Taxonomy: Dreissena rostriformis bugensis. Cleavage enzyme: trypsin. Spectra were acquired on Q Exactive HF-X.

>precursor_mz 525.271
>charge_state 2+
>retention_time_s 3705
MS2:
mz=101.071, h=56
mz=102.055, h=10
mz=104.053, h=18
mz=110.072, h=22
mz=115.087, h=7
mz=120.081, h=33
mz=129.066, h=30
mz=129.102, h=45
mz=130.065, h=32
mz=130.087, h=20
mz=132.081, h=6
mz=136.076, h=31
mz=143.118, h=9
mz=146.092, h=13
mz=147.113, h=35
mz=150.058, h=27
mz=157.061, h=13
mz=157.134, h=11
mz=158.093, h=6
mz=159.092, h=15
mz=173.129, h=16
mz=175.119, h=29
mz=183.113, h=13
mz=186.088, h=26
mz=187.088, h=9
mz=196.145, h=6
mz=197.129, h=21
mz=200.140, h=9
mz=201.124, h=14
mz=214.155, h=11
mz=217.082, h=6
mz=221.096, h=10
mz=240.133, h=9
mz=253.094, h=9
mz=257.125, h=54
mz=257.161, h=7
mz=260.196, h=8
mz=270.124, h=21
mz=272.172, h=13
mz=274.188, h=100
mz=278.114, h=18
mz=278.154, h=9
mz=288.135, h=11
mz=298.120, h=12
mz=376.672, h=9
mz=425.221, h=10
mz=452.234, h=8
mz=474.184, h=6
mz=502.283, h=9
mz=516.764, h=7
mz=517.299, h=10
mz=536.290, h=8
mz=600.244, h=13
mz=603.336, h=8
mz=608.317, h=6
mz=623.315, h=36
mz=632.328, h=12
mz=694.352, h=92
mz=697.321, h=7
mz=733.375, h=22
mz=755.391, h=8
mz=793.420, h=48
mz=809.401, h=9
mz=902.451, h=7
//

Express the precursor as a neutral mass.
It comes to 1048.527 Da, via (m/z − 1.00728) × 2.

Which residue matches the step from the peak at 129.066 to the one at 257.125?
It works out to 128.059, which fits glutamine (Q) (residue mass 128.059).

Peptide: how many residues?
10 residues long.

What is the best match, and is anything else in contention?
* AGQVASFDVR: confident

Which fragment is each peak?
{"274.19": "y2", "694.35": "y6", "101.07": "a2", "257.13": "b3", "793.42": "y7", "623.32": "y5", "120.08": "immonium F", "129.07": "b2", "175.12": "y1", "186.09": "internal GQ", "452.23": "y8-H2O++", "257.16": "y2-NH3", "516.76": "precursor-NH3++", "158.09": "y1-NH3"}

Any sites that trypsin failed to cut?
None were missed.

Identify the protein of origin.
CD109 antigen (DPMN_108528, A0A9D4K9B4, Dreissena polymorpha), residues 467 to 476; number of other genes with the same peptide: 1.

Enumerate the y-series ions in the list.
y1, y2, y5, y6 and y7.

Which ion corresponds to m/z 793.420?
The m/z 793.420 peak is y7, meaning the last 7 residues (VASFDVR), charge 1+.